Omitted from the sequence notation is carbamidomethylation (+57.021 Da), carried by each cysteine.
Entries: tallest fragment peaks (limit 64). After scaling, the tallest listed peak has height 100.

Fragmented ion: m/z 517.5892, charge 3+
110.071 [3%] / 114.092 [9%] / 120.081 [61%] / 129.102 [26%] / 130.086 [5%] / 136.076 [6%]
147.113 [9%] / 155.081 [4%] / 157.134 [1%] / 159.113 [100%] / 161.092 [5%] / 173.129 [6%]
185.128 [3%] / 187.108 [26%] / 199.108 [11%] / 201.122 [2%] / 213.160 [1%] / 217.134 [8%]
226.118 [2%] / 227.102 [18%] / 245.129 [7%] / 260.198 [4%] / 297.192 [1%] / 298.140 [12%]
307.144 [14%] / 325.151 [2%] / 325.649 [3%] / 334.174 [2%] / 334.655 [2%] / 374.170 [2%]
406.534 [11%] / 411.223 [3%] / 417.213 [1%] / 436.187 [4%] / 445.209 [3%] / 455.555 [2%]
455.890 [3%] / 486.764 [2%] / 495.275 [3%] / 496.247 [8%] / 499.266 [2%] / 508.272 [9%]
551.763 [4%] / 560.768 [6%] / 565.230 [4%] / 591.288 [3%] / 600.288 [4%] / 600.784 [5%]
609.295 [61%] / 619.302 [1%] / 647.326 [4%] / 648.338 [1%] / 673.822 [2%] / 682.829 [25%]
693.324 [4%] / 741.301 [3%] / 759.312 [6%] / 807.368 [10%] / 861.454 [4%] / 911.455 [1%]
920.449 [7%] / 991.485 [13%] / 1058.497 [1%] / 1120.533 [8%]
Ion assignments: y1+ +K = 147.113, y2+ +C = 307.144, y3+ +E = 436.187, y4+ +E = 565.230, y5+ +K = 693.324, y6+ +N = 807.368, y7+ +L = 920.449, y8+ +A = 991.485, y8++ = 496.247, y9+ +E = 1120.533, y9++ = 560.768, y10++ +P = 609.295, y10+++ = 406.534, y11++ +F = 682.829, y11+++ = 455.555, b2+ +SV = 187.108, b3+ +F = 334.174, y1-H2O+ = 129.102, y1-NH3+ = 130.086, y9-H2O++ = 551.763, y10-H2O++ = 600.288, y10-NH3++ = 600.784, y11-H2O++ = 673.822, a2+ = 159.113, AL-CO internal = 157.134, AL internal = 185.128, PE-CO internal = 199.108, FP-CO internal = 217.134, PE internal = 227.102, FP internal = 245.129, PEA internal = 298.140, FPE internal = 374.170, PEAL internal = 411.223, FPEA internal = 445.209, imm(F) = 120.081
Shortlist: {"SVFPEALNKEECK": "secure"}
Modified residues: only the fixed ones
Monoisotopic mass: 1549.7446 Da
Explained intensity: 84%
Cleavages seen: 11 of 12
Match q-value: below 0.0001
Order taken from the database: S1-V2

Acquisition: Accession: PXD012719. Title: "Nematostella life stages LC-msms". Taxonomy: Nematostella vectensis. The peptides result from digestion with trypsin. The instrument in this experiment was Q Exactive; ions were fragmented by HCD.